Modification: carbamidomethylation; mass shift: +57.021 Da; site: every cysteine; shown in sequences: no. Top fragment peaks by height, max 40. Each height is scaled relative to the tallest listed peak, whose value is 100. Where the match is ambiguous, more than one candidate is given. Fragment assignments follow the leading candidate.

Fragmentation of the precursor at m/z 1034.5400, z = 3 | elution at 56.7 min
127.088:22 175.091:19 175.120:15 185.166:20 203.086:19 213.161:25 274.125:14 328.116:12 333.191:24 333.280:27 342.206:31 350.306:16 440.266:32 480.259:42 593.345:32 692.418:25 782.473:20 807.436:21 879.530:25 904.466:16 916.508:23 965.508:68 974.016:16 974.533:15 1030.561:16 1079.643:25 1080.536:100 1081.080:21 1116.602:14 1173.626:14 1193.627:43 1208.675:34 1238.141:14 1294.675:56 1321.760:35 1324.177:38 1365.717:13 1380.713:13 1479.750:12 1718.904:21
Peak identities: 175.120 y1+ | 333.191 y3+ | 480.259 y4+ | 593.345 y5+ | 692.418 y6+ | 807.436 y7+ | 965.508 y9+ | 1080.536 y10+ | 1193.627 y11+ | 1294.675 y12+ | 1365.717 y13+ | 1479.750 y14+ | 1718.904 b16-H2O+ | 185.166 internal IV-CO | 213.161 internal IV | 342.206 internal IVE
Leading candidate: ALQDLGLRIVEIGDENATLDGTDVLFTGR
ID confidence: probable
Error: -1.9 ppm
Share of listed intensity explained: 52%
Backbone bonds with an ion: 12 of 28
Protein's organism: Homo sapiens
Precursor neutral mass: 3100.598 Da

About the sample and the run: The sample comes from Homo sapiens. enzyme=trypsin. Fragmentation mode: HCD.